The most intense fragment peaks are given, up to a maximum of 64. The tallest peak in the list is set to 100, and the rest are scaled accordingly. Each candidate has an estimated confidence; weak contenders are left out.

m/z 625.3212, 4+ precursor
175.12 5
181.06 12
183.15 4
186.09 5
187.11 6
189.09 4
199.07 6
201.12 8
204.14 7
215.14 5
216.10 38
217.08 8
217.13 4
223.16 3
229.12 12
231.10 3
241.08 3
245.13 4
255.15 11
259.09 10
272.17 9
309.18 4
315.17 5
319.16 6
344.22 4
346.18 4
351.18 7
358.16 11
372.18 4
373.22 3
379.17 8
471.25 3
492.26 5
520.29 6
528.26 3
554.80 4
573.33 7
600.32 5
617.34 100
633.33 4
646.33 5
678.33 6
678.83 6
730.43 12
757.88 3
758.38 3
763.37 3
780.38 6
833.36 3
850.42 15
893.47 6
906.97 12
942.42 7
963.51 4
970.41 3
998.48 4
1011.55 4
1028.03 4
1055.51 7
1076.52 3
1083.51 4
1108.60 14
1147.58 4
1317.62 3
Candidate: no reliable match
Neutral mass: 2497.256 Da

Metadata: The sample was prepared from Mycolicibacterium smegmatis MC2 155. Digestion was done with trypsin. The instrument in this experiment was Q Exactive.